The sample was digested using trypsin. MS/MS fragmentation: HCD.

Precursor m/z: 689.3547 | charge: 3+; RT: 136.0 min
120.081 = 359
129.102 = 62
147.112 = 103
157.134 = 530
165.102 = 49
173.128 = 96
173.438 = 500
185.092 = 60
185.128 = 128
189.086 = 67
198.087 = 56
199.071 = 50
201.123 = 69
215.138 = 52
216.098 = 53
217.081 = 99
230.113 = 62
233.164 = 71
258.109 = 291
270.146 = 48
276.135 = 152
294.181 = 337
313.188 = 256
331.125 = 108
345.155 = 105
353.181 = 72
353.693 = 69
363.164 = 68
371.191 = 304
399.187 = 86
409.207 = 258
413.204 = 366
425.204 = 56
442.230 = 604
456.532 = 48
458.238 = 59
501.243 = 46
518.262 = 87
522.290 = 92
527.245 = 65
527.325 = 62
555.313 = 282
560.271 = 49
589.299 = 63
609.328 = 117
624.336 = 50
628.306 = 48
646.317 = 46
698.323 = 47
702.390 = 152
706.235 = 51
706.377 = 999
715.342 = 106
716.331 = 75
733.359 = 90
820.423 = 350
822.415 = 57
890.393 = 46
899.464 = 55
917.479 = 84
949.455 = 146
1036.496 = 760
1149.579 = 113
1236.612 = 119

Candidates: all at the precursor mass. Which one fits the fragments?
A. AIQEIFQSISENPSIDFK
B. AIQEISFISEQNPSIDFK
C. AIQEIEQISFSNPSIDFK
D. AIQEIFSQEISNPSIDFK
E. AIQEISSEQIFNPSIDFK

AIQEIFQSISENPSIDFK, candidate A. Matches among the b and y ions: 18 for A, 12 for B, 12 for C, 15 for D and 12 for E.

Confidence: very high
Annotated peaks: y6+ at 706.38, y9+ at 1036.50, b4+ at 442.23, a2+ at 157.13, internal PSID at 413.20, immonium F at 120.08, y7+ at 820.42, y2+ at 294.18, internal IQE at 371.19, internal QE at 258.11, b5+ at 555.31, y3+ at 409.21, b3+ at 313.19, b6+ at 702.39, internal FQ at 276.14, y8+ at 949.46, b2+ at 185.13, y11+ at 1236.61, y5+ at 609.33, y10+ at 1149.58, internal SEN at 331.13, internal FQS-H2O at 345.16, y1+ at 147.11, internal SE at 217.08, internal SI-CO at 173.13, y4+ at 522.29, internal QEIF at 518.26, b8+ at 917.48, internal IQE-H2O at 353.18, internal SI at 201.12, y6++ at 353.69, internal FQS at 363.16, internal SE-CO at 189.09, internal QE-CO at 230.11, y1-H2O+ at 129.10, internal PS at 185.09, internal QS-H2O at 198.09, b4-NH3+ at 425.20, b8-H2O+ at 899.46, internal QS at 216.10, internal SE-H2O at 199.07, internal PSIDF at 560.27